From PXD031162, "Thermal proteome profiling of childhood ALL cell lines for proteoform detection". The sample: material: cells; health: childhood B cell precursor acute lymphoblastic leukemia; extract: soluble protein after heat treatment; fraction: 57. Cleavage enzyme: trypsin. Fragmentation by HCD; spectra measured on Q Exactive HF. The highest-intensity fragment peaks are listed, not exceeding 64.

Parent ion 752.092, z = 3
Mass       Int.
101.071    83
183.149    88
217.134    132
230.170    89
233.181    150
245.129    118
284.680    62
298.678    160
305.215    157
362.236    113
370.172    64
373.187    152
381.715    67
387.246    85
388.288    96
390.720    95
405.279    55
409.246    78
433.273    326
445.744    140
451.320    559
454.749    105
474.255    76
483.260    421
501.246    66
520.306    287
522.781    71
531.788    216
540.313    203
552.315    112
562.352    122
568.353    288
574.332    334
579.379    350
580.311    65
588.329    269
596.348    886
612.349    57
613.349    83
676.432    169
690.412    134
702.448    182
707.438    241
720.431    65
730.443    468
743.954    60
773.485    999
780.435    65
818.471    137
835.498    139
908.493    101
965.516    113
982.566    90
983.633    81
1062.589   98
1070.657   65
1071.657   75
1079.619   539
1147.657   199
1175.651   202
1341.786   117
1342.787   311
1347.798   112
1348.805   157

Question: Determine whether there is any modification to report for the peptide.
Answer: Yes, as follows: a TMTpro tag on the N-terminus and a TMTpro tag on K15.

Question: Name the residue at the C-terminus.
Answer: Lysine, i.e. K.

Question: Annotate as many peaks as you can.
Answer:
451.320,y1+
579.379,y2+
707.438,y3+
835.498,y4+
982.566,y5+
1079.619,y6+
540.313,y6++
362.236,b1+
596.348,b3+
298.678,b3++
780.435,b5+
390.720,b5++
908.493,b6+
454.749,b6++
965.516,b7+
483.260,b7++
531.788,b8++
1175.651,b9+
588.329,b9++
562.352,y2-NH3+
690.412,y3-NH3+
818.471,y4-NH3+
1062.589,y6-NH3+
381.715,b5-H2O++
445.744,b6-H2O++
474.255,b7-H2O++
522.781,b8-H2O++
568.353,a3+
1147.657,a9+
217.134,int PF-CO
245.129,int PF
370.172,int PSQG
373.187,int PFQ
501.246,int PFQQ
580.311,int PSQGPI
101.071,Q immonium
305.215,whole tag

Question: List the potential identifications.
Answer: [+304.2071]-GPHPSQGPIPFQQQK[+304.2071] (0.99)

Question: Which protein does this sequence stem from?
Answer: pre-mRNA 3' end processing protein WDR33 (WDR33, Q9C0J8), residues 892 to 906.